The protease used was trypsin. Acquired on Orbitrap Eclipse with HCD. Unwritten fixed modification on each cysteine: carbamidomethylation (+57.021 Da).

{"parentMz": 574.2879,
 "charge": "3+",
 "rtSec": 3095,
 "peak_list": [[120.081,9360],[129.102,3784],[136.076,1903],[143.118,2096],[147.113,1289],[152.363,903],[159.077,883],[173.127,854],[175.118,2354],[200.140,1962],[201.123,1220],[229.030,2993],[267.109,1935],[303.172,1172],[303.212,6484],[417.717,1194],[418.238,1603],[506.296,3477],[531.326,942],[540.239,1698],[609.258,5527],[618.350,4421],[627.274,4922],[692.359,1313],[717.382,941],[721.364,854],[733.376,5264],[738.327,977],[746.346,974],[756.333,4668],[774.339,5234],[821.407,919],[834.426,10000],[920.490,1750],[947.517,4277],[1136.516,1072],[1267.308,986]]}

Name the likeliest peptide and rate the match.
HETTASFLTDSLDKR, probability 99%

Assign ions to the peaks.
175.12 y1 | 303.21 y2 | 418.24 y3 | 531.33 y4 | 618.35 y5 | 733.38 y6 | 834.43 y7 | 417.72 y7++ | 947.52 y8 | 267.11 b2 | 540.24 b5 | 627.27 b6 | 774.34 b7 | 609.26 b6-H2O | 756.33 b7-H2O | 746.35 a7 | 159.08 internal-AS | 173.13 internal-SL-CO | 201.12 internal-SL | 120.08 F immonium

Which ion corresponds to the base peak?
The peak at m/z 834.426 is the ion y7, which here means the last 7 residues (TDSLDKR), charge 1+.

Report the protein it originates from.
A-kinase anchor protein 10, mitochondrial (AKAP10, O43572), residues 192 to 206.

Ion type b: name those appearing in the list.
b2, b5, b6 and b7.

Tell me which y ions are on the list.
y1, y2, y3, y4, y5, y6, y7 and y8.